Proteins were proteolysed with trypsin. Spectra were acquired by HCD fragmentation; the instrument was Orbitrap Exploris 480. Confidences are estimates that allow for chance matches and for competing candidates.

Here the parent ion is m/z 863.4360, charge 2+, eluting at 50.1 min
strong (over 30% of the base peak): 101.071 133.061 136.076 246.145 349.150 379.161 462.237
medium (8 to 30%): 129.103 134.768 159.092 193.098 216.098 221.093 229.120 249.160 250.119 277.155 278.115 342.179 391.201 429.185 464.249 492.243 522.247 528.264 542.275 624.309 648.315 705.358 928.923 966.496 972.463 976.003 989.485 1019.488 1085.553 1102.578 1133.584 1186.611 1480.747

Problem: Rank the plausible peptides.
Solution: GYQIWQNVITNYIN (99%)

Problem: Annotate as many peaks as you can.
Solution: 101.07 = Imm-Q | 133.06 = y1+ | 136.08 = Imm-Y | 159.09 = Imm-W | 193.10 = a2+ | 216.10 = internal TN | 221.09 = b2+ | 229.12 = y2-NH3+ | 246.15 = y2+ | 249.16 = internal YI-CO | 250.12 = internal NY-CO | 277.16 = internal YI | 278.12 = internal NY | 342.18 = internal QNV | 349.15 = b3+ | 379.16 = internal TNY | 391.20 = y3-H2O+ | 462.24 = b4+ | 542.28 = internal IWQN | 624.31 = y5+ | 648.32 = b5+ | 972.46 = b8-NH3+ | 989.49 = b8+ | 1085.55 = b9-NH3+ | 1102.58 = b9+ | 1186.61 = b10-NH3+ | 1480.75 = b12+

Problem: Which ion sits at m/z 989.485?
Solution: Assignment for m/z 989.485: b8+, i.e. the first 8 residues (GYQIWQNV), charge 1+.

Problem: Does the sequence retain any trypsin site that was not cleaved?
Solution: No, none.

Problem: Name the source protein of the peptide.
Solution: Lipolytic protein G-D-S-L family (Celly_0064, F0RFF7, Cellulophaga lytica), residues 201 to 214.